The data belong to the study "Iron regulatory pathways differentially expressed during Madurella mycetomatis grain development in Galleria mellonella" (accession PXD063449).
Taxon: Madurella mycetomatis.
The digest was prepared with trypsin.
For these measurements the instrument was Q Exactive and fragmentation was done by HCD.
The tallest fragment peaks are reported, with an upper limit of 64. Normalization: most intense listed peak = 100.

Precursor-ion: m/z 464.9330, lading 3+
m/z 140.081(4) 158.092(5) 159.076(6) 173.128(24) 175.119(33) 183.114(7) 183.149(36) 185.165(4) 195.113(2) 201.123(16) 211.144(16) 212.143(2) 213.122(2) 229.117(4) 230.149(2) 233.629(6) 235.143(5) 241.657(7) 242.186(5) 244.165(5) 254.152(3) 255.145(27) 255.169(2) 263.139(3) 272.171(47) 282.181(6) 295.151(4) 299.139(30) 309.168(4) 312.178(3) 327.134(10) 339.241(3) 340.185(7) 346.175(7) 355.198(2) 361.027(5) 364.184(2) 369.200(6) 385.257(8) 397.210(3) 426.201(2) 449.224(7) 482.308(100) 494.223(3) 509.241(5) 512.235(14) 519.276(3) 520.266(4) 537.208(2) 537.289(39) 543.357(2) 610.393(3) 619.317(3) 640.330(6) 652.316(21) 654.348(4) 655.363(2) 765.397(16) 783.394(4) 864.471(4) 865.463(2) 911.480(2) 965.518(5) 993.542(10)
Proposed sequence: ASLKPLEGDPIPR
Est. probability: 0.99
Precursor mass error: -0.1 ppm
Cleavages seen: 8 of 12
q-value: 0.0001
Precursor neutral mass: 1391.777 Da
Order not shown by the fragments: A1-S2, L3-K4, P5-L6, G8-D9
Peak annotations: 158.092 y1-NH3+; 159.076 b2+; 173.128 int(SL-CO); 175.119 y1+; 183.114 int(SL-H2O); 183.149 int(PL-CO); 201.123 int(SL); 211.144 int(PL); 241.657 y4++; 242.186 int(LK); 244.165 a3+; 254.152 b3-H2O+; 255.145 y2-NH3+; 272.171 y2+; 339.241 int(LKP); 340.185 int(PLE); 385.257 y3+; 397.210 int(PLEG); 482.308 y4+; 512.235 int(PLEGD); 610.393 b6+; 654.348 y6+; 765.397 y7-H2O+; 783.394 y7+; 911.480 b9+; 993.542 y9+
Likely also present: YYVTVIDAPGHR [z=3] - 312.178 y2+; 327.134 b2+; 369.200 y3+; 426.201 b3+; 537.289 y5+; 652.316 y6+; 864.471 y8+; 965.518 y9+